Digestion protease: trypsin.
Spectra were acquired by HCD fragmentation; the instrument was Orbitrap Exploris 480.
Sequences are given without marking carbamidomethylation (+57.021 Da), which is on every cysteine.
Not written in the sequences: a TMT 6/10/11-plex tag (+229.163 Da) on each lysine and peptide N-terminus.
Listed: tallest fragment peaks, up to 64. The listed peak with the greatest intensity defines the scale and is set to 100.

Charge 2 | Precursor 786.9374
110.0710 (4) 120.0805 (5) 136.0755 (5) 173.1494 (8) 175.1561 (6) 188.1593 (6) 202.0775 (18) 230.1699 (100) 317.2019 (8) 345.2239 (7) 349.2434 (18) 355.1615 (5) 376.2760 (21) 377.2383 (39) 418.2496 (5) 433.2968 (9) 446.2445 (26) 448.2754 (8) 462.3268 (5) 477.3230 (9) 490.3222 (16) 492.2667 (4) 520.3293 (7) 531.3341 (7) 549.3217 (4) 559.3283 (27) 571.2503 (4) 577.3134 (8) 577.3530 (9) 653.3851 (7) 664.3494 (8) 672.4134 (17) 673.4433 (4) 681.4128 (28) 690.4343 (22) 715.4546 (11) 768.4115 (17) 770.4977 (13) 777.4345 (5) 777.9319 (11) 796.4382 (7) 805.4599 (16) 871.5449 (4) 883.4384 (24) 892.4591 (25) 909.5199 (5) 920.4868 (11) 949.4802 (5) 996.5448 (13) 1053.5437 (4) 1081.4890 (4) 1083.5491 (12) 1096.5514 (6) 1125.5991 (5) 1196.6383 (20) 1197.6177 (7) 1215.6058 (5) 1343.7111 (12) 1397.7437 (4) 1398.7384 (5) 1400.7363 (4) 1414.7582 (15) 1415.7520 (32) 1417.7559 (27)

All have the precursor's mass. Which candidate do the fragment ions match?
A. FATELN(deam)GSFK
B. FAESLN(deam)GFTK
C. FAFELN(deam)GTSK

B = FAESLN(deam)GFTK. b and y ions that find a matching peak: 7 for A, 16 for B and 6 for C.

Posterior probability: 0.99
Labelled peaks: tag ion 230.1699; b1 377.2383; y4 681.4128; b6 892.4591; y1 376.2760; y9 1196.6383; a1 349.2434; y7 996.5448; precursor-H2O++ 777.9319; y2 477.3230; b4 664.3494; b2 448.2754; b3 577.3134; y5 796.4382; b8 1096.5514; b5 777.4345; y6 909.5199; b7 949.4802; y8 1125.5991; Imm-F 120.0805; a3 549.3217